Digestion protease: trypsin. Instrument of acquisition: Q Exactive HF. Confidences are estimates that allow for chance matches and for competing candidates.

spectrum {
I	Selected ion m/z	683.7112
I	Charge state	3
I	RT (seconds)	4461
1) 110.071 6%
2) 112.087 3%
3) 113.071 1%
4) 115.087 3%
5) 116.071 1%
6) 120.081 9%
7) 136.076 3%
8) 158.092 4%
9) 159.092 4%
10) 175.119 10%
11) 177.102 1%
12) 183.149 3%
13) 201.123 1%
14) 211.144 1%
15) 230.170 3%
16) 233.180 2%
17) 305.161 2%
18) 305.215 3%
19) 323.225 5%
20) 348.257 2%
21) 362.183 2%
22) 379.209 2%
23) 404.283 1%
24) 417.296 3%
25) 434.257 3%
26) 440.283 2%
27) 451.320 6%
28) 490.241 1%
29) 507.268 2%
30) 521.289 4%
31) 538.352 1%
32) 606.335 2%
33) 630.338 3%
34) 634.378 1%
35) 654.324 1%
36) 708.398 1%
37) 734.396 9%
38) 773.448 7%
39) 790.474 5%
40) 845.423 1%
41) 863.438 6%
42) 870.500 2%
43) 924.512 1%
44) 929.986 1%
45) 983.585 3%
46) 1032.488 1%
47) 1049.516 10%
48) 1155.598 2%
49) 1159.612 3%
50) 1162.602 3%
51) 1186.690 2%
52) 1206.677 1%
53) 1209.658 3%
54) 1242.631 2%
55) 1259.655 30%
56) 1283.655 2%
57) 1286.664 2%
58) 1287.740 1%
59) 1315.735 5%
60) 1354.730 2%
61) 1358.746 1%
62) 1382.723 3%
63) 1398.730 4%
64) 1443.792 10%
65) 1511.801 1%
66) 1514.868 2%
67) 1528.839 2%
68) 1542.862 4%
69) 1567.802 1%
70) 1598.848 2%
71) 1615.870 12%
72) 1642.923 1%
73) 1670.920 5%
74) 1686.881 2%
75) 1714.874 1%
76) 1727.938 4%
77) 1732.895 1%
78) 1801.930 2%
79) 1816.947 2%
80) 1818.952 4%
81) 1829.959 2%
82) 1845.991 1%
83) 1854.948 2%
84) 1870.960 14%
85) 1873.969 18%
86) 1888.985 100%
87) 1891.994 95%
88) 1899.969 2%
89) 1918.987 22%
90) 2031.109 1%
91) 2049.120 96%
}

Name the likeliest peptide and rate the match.
[TMTpro]-ESLRPLWEQVQGFR (very strong, 99%)

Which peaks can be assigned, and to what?
112.087 is imm(R-NH3), 120.081 is imm(F), 158.092 is y1-NH3, 159.092 is imm(W), 175.119 is y1, 305.161 is y2-NH3, 305.215 is whole tag, 362.183 is y3-NH3, 379.209 is y3, 434.257 is b1, 490.241 is y4-NH3, 507.268 is y4, 521.289 is b2, 606.335 is y5, 634.378 is b3, 654.324 is PLWEQ internal, 734.396 is y6, 773.448 is b4-NH3, 790.474 is b4, 845.423 is y7-H2O, 863.438 is y7, 870.500 is b5-NH3, 983.585 is b6-NH3, 1032.488 is y8-NH3, 1049.516 is y8, 1162.602 is y9, 1186.690 is b7, 1242.631 is y10-NH3, 1259.655 is y10, 1287.740 is a8, 1315.735 is b8, 1398.730 is y11-NH3, 1443.792 is b9, 1511.801 is y12-NH3, 1514.868 is a10, 1528.839 is y12, 1542.862 is b10, 1598.848 is y13-NH3, 1615.870 is y13, 1642.923 is a11, 1670.920 is b11, 1727.938 is b12, 2049.120 is parent